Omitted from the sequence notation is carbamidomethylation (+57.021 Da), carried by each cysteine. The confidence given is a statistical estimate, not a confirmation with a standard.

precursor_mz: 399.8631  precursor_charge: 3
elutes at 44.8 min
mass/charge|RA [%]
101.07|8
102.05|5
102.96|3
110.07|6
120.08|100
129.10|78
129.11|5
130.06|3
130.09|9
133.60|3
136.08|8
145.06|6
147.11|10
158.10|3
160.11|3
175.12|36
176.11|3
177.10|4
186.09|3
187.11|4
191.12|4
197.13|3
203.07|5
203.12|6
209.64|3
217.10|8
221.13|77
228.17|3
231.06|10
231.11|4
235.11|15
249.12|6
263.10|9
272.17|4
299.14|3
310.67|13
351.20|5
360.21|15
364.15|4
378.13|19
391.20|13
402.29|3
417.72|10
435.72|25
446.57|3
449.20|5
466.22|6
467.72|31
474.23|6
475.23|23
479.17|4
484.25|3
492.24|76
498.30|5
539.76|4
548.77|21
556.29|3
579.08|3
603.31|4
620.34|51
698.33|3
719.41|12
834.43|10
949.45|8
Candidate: TFDDVKTTDR (confidence 0.99)
Molecular formula: C50H80N14O20 | Theoretical neutral mass: 1196.5673 Da | Error: +0.1 ppm | Matched intensity: 66% | Backbone bonds with an ion: 7 of 9 | Residues whose order the peaks leave open: T7-D9
Assignments:
| m/z | ion |
|---|---|
| 175.12 | y1 |
| 492.24 | y4 |
| 620.34 | y5 |
| 310.67 | y5^2 |
| 719.41 | y6 |
| 360.21 | y6^2 |
| 834.43 | y7 |
| 417.72 | y7^2 |
| 949.45 | y8 |
| 475.23 | y8^2 |
| 548.77 | y9^2 |
| 249.12 | b2 |
| 364.15 | b3 |
| 479.17 | b4 |
| 474.23 | y4-H2O |
| 603.31 | y5-NH3 |
| 351.20 | y6-H2O^2 |
| 466.22 | y8-H2O^2 |
| 539.76 | y9-H2O^2 |
| 231.11 | b2-H2O |
| 221.13 | a2 |
| 203.07 | DD-CO internal |
| 228.17 | VK internal |
| 231.06 | DD internal |
| 235.11 | FD-CO internal |
| 263.10 | FD internal |
| 378.13 | FDD internal |
| 120.08 | imm F |
| 129.11 | imm R |

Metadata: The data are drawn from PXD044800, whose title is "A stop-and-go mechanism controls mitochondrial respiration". Sample origin: Saccharomyces cerevisiae. The sample: material: mitochondria. The protein sample was treated with trypsin for digestion. The peptides were measured on Orbitrap Exploris 480.